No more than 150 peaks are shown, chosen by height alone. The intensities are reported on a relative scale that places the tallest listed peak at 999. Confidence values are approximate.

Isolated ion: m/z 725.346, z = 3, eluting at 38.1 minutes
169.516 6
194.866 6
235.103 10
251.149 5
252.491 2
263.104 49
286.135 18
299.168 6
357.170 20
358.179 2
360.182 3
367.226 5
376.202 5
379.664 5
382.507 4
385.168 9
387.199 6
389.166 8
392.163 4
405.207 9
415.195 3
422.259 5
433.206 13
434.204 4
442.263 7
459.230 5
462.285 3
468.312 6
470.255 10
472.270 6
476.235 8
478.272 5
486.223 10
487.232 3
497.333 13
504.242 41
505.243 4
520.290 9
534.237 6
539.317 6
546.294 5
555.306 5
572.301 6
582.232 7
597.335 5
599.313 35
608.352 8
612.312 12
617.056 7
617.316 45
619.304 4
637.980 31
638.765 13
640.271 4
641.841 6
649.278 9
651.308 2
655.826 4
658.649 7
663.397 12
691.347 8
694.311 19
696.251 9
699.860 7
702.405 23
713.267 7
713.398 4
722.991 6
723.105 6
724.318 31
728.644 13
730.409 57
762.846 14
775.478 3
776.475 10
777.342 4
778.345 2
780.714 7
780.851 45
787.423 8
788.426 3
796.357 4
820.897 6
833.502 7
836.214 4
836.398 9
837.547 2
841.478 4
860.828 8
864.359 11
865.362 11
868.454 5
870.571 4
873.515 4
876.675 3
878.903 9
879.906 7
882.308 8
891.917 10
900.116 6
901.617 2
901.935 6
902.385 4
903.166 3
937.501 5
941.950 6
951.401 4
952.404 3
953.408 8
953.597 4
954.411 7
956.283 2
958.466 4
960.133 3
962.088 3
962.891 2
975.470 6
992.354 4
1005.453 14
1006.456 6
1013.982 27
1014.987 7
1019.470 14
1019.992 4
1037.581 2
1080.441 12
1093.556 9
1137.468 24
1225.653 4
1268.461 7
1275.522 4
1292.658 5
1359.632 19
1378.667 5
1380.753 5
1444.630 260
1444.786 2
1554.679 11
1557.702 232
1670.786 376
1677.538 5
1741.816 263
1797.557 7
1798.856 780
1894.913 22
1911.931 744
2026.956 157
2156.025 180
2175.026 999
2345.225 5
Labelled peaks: y6 (649.28), y7 (777.34), y7++ (389.17), y8 (864.36), y9 (951.40), y10 (1080.44), y11 (1137.47), y13++ (694.31), y14 (1444.63), y15 (1557.70), y16 (1670.79), y17 (1741.82), y18 (1798.86), y19 (1911.93), y19+++ (637.98), y20 (2026.96), y20++ (1013.98), b2 (263.10), b4 (433.21), b5 (504.24), b6 (617.32), b7 (730.41), b8 (787.42), b10 (1037.58), b12++ (612.31), b16++ (820.90), y19-NH3 (1894.91), b3-H2O (358.18), b4-H2O (415.20), b6-H2O (599.31), b13-H2O (1292.66), b20-H2O++ (1005.45), a2 (235.10), int. LH (251.15), b5 isotope (505.24), y7 isotope (778.35), b8 isotope (788.43), y8 isotope (865.36), y9 isotope (952.40)
Best candidate: FDLGALLGLHGESSQDDSGQK (99%)
Formula: C92H144N26O35
Monoisotopic mass: 2173.0287 Da
Explained intensity: 63%
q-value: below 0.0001
Source protein: Small ribosomal subunit protein eS1 (RPS1, A0A9W4UCS7)
Location: 222-242
Taxon: Periconia digitata
Observed mass: 2173.016 Da
Residues the ladder does not order: L9-H10, D17-K21

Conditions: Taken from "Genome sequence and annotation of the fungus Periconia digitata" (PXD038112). This sample is of Periconia digitata origin. Sample conditions: strain: Y3 (CNCM I-4278); material: mycelium. The digest was prepared with trypsin. The instrument used was timsTOF Pro.